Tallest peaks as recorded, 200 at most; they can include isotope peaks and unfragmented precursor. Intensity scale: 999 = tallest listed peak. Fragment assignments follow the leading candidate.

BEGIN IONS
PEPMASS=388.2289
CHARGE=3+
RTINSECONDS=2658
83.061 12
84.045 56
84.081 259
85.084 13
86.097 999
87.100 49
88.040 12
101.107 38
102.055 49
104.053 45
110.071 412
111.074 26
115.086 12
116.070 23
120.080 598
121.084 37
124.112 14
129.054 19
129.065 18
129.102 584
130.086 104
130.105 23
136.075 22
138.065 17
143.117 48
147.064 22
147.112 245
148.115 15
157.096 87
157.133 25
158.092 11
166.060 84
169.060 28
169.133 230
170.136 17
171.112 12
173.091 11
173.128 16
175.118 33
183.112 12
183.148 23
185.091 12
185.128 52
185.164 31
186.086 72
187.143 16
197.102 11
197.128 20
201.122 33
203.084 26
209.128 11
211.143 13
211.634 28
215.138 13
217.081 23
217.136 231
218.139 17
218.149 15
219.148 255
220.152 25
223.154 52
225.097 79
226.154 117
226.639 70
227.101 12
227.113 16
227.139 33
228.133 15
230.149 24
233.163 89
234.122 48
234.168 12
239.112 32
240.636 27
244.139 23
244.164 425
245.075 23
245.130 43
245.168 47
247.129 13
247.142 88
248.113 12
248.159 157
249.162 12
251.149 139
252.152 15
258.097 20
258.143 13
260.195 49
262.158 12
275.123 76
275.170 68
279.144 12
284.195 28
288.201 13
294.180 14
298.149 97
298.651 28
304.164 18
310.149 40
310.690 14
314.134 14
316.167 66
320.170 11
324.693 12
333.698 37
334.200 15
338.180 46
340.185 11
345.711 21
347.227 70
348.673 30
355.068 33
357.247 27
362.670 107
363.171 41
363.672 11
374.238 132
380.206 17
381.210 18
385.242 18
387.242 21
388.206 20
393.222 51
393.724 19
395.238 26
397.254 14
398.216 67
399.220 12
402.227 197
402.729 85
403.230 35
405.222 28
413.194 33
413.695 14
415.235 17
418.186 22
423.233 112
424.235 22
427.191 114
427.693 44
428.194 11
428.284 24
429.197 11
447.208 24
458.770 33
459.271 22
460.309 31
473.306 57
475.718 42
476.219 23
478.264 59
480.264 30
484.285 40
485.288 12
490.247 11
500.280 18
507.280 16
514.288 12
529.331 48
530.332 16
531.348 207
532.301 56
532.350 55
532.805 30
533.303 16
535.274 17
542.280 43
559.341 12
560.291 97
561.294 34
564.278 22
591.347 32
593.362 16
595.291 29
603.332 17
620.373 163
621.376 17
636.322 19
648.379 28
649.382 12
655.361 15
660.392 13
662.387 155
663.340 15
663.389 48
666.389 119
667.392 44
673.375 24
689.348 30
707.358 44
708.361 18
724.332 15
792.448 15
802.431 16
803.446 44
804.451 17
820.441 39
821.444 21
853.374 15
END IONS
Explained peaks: 84.081: immonium K-17 | 85.084: immonium K-17 M+1 | 86.097: immonium L/I | 87.100: immonium L/I M+1 | 101.107: immonium K | 110.071: immonium H | 111.074: immonium H M+1 | 120.080: immonium F | 121.084: immonium F M+1 | 129.102: y1-18 | 130.086: y1-17 | 130.105: y1-18 M+1 | 147.112: y1 | 148.115: y1 M+1 | 157.133: internal-AL-28 | 173.091: internal-TA | 183.148: internal-LP-28 | 185.128: internal-AL | 211.143: internal-LP | 219.148: a2 | 220.152: a2 M+1 | 223.154: internal-IH-28 | 226.154: y2-18 | 239.112: internal-HT | 244.164: y2 | 245.168: y2 M+1 | 247.129: internal-HH-28 | 247.142: b2 | 251.149: internal-IH | 252.152: internal-IH M+1 | 275.123: internal-HH | 310.149: internal-HTA | 324.693: y6-18^2 | 333.698: y6^2 | 334.200: y6^2 M+1 | 357.247: y3 | 388.206: internal-IHH | 393.222: y7-18^2 | 393.724: y7-18^2 M+1 | 398.216: internal-FIH | 399.220: internal-FIH M+1 | 402.227: y7^2 | 402.729: y7^2 M+1 | 403.230: y7^2 M+2 | 423.233: internal-HTAL | 424.235: internal-HTAL M+1 | 428.284: y4 | 447.208: internal-HHTA | 458.770: y8^2 | 459.271: y8^2 M+1 | 529.331: y5 | 530.332: y5 M+1 | 532.301: y9^2 | 532.805: y9^2 M+1 | 533.303: y9^2 M+2 | 535.274: internal-FIHH | 648.379: y6-18 | 649.382: y6-18 M+1 | 666.389: y6 | 667.392: y6 M+1 | 803.446: y7 | 804.451: y7 M+1
Proposed peptide: VFIHHTALPK
Probability: 0.99
Modified residues: none | Chemical formula: C56H87N15O12 | Monoisotopic mass: 1161.6659 Da | Precursor mass error: -0.9 ppm | Protein: Peptidoglycan recognition protein 5 (pglyrp5, A0A671V1U8) | Location: 32-41
Likely also present: SRVHDEEPLSHLK (4+), giving 244.139: b2 | 260.195: y2 | 397.254: y3 | 480.264: b4 | 484.285: y4 | 595.291: b5 | 724.332: b6 | 853.374: b7

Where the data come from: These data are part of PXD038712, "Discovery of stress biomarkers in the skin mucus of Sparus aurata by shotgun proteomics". Derived from Sparus aurata. Conditions of this sample: material: skin mucus; treatment: hypoxia. Digestion of the proteins employed trypsin. The peptides were measured on Q Exactive.